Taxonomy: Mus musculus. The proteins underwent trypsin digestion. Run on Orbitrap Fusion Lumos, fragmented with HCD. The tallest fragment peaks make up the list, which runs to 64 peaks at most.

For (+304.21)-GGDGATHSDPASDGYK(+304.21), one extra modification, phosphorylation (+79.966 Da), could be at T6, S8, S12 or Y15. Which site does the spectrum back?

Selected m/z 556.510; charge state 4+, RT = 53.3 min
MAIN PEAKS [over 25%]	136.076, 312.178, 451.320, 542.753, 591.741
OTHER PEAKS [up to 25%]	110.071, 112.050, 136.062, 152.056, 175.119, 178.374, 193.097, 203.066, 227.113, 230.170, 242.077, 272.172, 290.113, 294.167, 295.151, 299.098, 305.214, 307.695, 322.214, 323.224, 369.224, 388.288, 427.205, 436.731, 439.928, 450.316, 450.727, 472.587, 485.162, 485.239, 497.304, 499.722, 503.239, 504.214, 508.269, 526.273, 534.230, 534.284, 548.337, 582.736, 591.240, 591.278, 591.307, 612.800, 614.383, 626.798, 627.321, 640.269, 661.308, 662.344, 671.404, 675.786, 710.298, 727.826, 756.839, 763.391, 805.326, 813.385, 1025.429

Modification site S8, peptide (+304.21)-GGDGATHS(+79.97)DPASDGYK(+304.21). b7 2+ at 450.727 and b6 at 763.391: consistent with S8, not with T6. It is S8, and not S12, that fits b9 2+ at 591.741, b10 2+ at 640.269 and b11 2+ at 675.786. The assignment to S8 agrees with b9 2+ at 591.741, b10 2+ at 640.269 and b11 2+ at 675.786, while the assignment to Y15 does not.

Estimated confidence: high
Identified fragments:
* 110.07 = imm(H)
* 136.08 = imm(Y)
* 203.07 = int(SD)
* 305.21 = intact tag
* 307.70 = y2 2+
* 450.73 = b7 2+
* 451.32 = y1
* 485.24 = b8-H3PO4 2+
* 534.23 = b8 2+
* 534.28 = b3
* 542.75 = b9-H3PO4 2+
* 582.74 = b9-H2O 2+
* 591.24 = int(PASDGY)
* 591.28 = b10-H3PO4 2+
* 591.31 = b4
* 591.74 = b9 2+
* 614.38 = y2
* 626.80 = b11-H3PO4 2+
* 640.27 = b10 2+
* 662.34 = b5
* 671.40 = y3
* 675.79 = b11 2+
* 710.30 = b12-H2O 2+
* 727.83 = b13-H3PO4 2+
* 763.39 = b6
* 805.33 = b14 2+